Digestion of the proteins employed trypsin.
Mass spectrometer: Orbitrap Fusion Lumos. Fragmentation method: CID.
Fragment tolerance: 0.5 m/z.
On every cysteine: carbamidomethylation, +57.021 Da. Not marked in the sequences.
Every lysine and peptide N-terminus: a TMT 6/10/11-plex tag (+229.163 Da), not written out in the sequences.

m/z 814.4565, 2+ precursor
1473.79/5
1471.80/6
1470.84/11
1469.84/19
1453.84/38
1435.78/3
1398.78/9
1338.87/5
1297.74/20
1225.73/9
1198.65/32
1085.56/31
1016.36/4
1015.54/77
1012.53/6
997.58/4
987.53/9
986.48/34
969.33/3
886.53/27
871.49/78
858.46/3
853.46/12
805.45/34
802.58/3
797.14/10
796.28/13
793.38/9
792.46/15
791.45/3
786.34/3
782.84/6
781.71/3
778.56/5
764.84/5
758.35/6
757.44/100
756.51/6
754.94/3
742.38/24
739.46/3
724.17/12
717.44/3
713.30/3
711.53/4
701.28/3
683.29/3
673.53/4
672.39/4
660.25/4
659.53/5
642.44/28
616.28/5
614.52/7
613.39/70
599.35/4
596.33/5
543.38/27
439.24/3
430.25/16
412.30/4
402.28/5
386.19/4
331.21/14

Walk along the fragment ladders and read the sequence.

Precursor m/z 814.4565 at 2+ works out to 1626.898 Da neutral mass.

y-ion ladder, read starting at the C-terminus, from H2O plus a proton (19.018):
y(n) 613.39: +594.37 = unidentified residues
y(n) 742.38: +128.99 = E
y(n) 871.49: +129.11 = E
y(n) 986.48: +114.99 = D
y(n) 1085.56: +99.08 = V
y(n) 1198.65: +113.09 = L/I
y(n) 1297.74: +99.09 = V
MH+ - last y ion: 330.17 = T with the terminal +229.16

b series, read from the N-terminus, beginning at a proton (1.007):
b1 331.21: +330.20 = T with the terminal +229.16
b2 430.25: +99.04 = V
b3 543.38: +113.13 = L/I
b4 642.44: +99.06 = V
b5 757.44: +115.00 = D
b6 886.53: +129.09 = E
b7 1015.54: +129.01 = E
b9 1225.73: +210.19 = possibly L/I + P (order not shown)
b10 1338.87: +113.14 = L/I
b11 1453.84: +114.97 = D
Spacing between the final b ion and MH+ minus water: 156.06 = R

From these steps alone: TVLVDEE<210.19>LDR. Each L may be isoleucine.

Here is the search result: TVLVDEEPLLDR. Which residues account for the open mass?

210.19 Da is PL, whose residues add up to 210.137.
Calculated mass 1626.903 Da; observed 1626.898 Da.

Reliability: confident
Ions assigned:
331.21,b1
386.19,y3-NH3
402.28,a2
412.30,b2-H2O
430.25,b2
543.38,b3
596.33,y5-NH3
613.39,y5
642.44,b4
739.46,b5-H2O
742.38,y6
757.44,b5
758.35,b5 13C
805.45,prec-H2O^2
853.46,y7-H2O
871.49,y7
886.53,b6
986.48,y8
987.53,y8 13C
997.58,b7-H2O
1015.54,b7
1016.36,b7 13C
1085.56,y9
1198.65,y10
1225.73,b9
1297.74,y11
1338.87,b10
1435.78,b11-H2O
1453.84,b11